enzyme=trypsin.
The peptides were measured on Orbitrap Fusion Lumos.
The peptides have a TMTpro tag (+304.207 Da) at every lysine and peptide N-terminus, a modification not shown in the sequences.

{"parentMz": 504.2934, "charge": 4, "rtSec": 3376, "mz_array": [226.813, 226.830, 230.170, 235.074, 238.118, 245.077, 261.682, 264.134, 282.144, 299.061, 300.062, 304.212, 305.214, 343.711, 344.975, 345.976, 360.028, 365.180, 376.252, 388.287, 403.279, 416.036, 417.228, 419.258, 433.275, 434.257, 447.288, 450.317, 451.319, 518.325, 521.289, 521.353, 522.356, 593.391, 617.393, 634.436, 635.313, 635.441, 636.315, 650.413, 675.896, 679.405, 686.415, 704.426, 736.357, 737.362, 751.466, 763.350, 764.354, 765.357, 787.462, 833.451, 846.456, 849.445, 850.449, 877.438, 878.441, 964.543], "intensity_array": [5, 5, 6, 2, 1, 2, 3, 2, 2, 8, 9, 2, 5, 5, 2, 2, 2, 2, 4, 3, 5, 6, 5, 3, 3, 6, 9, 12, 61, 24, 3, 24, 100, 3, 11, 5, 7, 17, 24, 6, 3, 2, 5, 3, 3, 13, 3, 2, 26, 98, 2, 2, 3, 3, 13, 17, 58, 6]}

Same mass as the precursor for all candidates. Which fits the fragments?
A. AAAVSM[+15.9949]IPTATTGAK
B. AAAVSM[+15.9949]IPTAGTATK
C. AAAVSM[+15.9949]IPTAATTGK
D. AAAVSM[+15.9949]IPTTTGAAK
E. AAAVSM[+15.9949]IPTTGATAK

D: AAAVSM[+15.9949]IPTTTGAAK. Matched b and y ions per candidate: 9 for A, 7 for B, 7 for C, 12 for D and 10 for E.

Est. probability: 0.99
Annotated peaks: 261.682: y2++, 305.214: cleaved tag, 376.252: b1, 447.288: b2, 451.319: y1, 518.325: b3, 522.356: y2, 593.391: y3, 617.393: b4, 650.413: y4, 686.415: b5-H2O, 704.426: b5, 751.466: y5, 787.462: b6-CH4SO, 833.451: b6-H2O, 964.543: b7